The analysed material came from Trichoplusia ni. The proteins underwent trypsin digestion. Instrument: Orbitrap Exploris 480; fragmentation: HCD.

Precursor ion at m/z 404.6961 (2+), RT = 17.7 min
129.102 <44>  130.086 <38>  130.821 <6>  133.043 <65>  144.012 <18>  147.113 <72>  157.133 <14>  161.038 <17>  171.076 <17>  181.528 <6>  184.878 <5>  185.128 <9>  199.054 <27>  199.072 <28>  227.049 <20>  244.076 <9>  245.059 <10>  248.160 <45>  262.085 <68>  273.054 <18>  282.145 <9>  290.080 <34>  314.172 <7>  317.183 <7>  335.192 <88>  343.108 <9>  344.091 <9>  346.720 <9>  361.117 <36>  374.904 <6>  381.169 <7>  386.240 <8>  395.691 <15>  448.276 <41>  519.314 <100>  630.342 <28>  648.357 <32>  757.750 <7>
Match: C(+57.02)EALSTK (0.99)
PTMs: carbamidomethylation on C1
Chemical formula: C32H57N9O13S
Precursor error: -2.5 ppm
Intensity explained: 76%
Cleavages seen: 6 of 6
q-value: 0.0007
Taxon: Trichoplusia ni
Precursor neutral mass: 807.378 Da
Fragment assignments: 129.102: y1-H2O, 130.086: y1-NH3, 133.043: a1, 147.113: y1, 157.133: internal AL-CO, 185.128: internal AL, 248.160: y2, 262.085: a2, 290.080: b2, 314.172: internal EAL, 317.183: y3-H2O, 335.192: y3, 343.108: b3-H2O, 361.117: b3, 395.691: precursor-H2O++, 448.276: y4, 519.314: y5, 630.342: y6-H2O, 648.357: y6